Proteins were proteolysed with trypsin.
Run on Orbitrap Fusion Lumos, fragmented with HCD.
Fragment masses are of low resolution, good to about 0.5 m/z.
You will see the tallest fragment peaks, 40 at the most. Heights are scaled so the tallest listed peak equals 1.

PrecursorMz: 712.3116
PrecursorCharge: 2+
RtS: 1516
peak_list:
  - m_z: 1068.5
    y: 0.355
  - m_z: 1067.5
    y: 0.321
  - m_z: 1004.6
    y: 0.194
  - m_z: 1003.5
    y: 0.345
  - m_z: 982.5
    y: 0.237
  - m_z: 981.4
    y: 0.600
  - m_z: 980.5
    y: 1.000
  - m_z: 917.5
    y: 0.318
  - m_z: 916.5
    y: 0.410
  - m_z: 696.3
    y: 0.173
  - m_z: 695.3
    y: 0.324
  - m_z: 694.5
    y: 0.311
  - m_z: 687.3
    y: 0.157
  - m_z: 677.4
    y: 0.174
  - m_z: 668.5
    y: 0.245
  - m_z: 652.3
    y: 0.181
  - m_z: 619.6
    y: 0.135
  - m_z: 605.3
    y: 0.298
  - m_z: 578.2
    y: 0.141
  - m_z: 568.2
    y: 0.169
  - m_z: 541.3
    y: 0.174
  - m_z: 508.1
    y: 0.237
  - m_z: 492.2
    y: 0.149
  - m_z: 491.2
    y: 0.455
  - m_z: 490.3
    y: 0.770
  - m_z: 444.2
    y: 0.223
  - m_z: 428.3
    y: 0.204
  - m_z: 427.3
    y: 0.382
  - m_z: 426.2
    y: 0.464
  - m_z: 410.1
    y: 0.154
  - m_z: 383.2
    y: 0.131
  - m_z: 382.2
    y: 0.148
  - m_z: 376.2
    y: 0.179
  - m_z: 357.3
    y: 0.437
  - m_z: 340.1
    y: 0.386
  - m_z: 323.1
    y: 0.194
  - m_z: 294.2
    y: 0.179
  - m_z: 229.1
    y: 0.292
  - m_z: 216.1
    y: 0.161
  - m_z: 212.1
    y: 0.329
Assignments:
294.2 → y2
490.3 → y4
605.3 → y5
980.5 → y8
1067.5 → y9
229.1 → b2
357.3 → b3
444.2 → b4
541.3 → b5
376.2 → y3-NH3
212.1 → b2-NH3
340.1 → b3-NH3
426.2 → b4-H2O
687.3 → b6-NH3
981.4 → y8 isotope
Peptide: NNQSPYDDPVM[Oxidation]K (99%)
Mods: oxidation on M11 | Elemental formula: C59H90N16O23S | Mass error: +0.1 ppm | Bonds covered: 7 of 11